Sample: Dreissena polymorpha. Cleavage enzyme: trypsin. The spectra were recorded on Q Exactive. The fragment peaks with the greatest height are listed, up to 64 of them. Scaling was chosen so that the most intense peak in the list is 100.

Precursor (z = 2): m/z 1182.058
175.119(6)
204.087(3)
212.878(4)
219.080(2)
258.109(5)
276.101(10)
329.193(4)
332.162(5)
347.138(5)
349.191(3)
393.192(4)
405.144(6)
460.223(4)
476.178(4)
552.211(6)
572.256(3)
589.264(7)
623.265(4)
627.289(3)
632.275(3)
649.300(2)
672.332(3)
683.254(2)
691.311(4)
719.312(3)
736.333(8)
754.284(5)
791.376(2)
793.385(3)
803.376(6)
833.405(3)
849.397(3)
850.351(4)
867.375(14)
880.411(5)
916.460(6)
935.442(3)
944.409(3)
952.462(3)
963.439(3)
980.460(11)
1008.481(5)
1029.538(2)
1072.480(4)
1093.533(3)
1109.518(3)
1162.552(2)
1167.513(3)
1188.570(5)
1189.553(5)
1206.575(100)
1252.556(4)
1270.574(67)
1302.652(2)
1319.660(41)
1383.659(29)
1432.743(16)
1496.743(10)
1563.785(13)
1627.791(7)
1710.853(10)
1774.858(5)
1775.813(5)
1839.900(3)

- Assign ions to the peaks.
  y1+ +R: 175.119
y3+ +AM(ox): 393.192
y8+: 944.409
y10+ +GA: 1072.480
y12+ +PT: 1270.574
y13+ +L: 1383.659
y14+ +I: 1496.743
y15+ +M: 1627.791
y16+ +F: 1774.858
y17++ +E: 952.462
b3+ +LAM(ox): 332.162
b4+ +Q: 460.223
b5+ +E: 589.264
b6+ +F: 736.333
b7+ +M: 867.375
b8+ +I: 980.460
b9+ +L: 1093.533
y3-CH4SO+: 329.193
y7-CH4SO+: 793.385
y8-CH4SO+: 880.411
y10-CH4SO+: 1008.481
y11-CH4SO+: 1109.518
y12-CH4SO+: 1206.575
y12-H2O+: 1252.556
y13-CH4SO+: 1319.660
y14-CH4SO+: 1432.743
y15-CH4SO+: 1563.785
y16-CH4SO+: 1710.853
y17-CH4SO+: 1839.900
b6-CH4SO+: 672.332
b6-NH3+: 719.312
b7-CH4SO+: 803.376
b7-NH3+: 850.351
b8-CH4SO+: 916.460
b8-NH3+: 963.439
b9-CH4SO+: 1029.538
int AM(ox)Q: 347.138
int M(ox)QE: 405.144
int AM(ox)QE: 476.178
int M(ox)QEF: 552.211

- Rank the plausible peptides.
  LAM(ox)QEFMILPTGASSFTEAM(ox)R (confidence 0.99)

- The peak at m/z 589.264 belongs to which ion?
  The peak at m/z 589.264 is b5+: the first 5 residues (LAMQE), charge 1+.

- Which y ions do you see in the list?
  y1, y3, y8, y10, y12, y13, y14, y15, y16 and y17.